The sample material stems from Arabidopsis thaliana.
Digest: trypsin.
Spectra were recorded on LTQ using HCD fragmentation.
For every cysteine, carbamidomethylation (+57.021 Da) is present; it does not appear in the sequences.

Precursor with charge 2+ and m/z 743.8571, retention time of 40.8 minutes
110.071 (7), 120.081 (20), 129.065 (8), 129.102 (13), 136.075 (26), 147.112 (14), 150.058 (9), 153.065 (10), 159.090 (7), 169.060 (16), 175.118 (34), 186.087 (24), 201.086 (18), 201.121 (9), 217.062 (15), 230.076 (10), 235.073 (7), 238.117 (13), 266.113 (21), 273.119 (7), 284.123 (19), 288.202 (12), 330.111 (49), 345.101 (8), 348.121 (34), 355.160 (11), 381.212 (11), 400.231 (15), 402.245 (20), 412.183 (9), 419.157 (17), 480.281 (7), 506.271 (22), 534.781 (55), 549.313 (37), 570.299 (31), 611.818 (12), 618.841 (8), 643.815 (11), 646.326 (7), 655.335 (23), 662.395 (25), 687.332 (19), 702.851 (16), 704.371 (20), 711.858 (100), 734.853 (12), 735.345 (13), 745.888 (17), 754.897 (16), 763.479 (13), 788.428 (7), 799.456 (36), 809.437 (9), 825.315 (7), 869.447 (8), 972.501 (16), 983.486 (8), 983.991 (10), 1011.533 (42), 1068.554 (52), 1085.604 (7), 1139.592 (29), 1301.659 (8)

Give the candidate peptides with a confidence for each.
* [Acetyl]-ASM[Oxidation]AGPDHLFNLR - 99%

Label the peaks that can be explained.
175.12 is y_1, 288.20 is y_2, 402.25 is y_3, 549.31 is y_4, 662.40 is y_5, 799.46 is y_6, 400.23 is y_6++, 1011.53 is y_8, 506.27 is y_8++, 1068.55 is y_9, 534.78 is y_9++, 1139.59 is y_10, 570.30 is y_10++, 643.82 is y_11++, 687.33 is y_12++, 201.09 is b_2, 348.12 is b_3, 419.16 is b_4, 825.32 is b_8, 611.82 is y_11-CH4SO++, 655.34 is y_12-CH4SO++, 284.12 is b_3-CH4SO, 330.11 is b_3-H2O, 355.16 is b_4-CH4SO, 412.18 is b_5-CH4SO, 711.86 is precursor-CH4SO++, 734.85 is precursor-H2O++, 735.35 is precursor-NH3++, 129.07 is internal AG, 217.06 is internal SM[Oxidation]-H2O, 235.07 is internal SM[Oxidation], 110.07 is immonium H, 120.08 is immonium F

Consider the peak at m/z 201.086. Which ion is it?
m/z 201.086 is assigned as b_2, that is, the first 2 residues (AS), charge 1+.

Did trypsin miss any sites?
There are none.

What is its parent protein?
Coatomer subunit epsilon-1 (At1g30630, Q9SA78), residues 2 to 14.

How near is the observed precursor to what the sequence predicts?
Using the theoretical m/z of 743.8590, one obtains an error of -2.6 ppm.